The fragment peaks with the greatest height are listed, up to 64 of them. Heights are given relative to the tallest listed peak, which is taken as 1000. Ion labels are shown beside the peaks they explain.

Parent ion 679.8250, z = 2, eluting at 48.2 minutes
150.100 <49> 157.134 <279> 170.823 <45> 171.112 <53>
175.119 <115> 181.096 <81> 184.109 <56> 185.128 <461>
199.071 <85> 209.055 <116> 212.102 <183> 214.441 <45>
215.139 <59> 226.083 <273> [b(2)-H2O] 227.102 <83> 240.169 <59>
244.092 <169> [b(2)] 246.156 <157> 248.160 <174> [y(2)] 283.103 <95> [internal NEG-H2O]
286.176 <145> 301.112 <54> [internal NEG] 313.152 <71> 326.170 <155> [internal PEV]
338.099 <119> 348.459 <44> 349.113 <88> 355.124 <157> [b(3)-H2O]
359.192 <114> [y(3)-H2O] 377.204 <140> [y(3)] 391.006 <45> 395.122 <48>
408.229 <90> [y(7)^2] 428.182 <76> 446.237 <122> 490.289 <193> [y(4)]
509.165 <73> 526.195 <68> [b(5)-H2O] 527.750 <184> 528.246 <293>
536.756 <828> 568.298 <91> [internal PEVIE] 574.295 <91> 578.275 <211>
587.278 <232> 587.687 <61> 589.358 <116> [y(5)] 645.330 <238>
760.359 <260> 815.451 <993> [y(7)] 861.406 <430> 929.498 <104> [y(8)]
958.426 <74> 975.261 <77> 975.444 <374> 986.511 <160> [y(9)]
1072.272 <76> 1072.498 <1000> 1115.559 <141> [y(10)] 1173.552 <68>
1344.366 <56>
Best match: ENEGNPEVIETK, probability 99%
Calculated monoisotopic mass: 1357.6361 Da
Mass error: -0.5 ppm
Matched intensity: 31%
Bonds covered: 8 of 11
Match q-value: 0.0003
Protein match: Uncharacterized protein (aq_2073, O67851)
Organism: Aquifex aeolicus
Neutral mass: 1357.635 Da
Order taken from the database: E1-N2, P6-E7, T11-K12
Probable co-eluting peptide: ALTPNTDAQAEAR (2+, m/z 679.34): 175.119: y(1) | 185.128: b(2) | 246.156: y(2) | 286.176: b(3) | 446.237: y(4) | 574.295: y(5) | 645.330: y(6) | 760.359: y(7) | 861.406: y(8) | 975.444: y(9) | 1072.498: y(10) | 1173.552: y(11)

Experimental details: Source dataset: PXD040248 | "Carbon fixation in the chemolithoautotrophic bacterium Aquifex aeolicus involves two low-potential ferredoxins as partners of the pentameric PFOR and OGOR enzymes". The sample derives from Aquifex aeolicus. Recorded for this sample: strain: VF5; material: cells; medium: SME mineral medium with thiosulfate under H2/CO2; time: late exponential phase; extract: total protein extract (5% SDS), S-Trap digestion. The digestion used trypsin. Fragmentation by HCD; spectra measured on Q Exactive.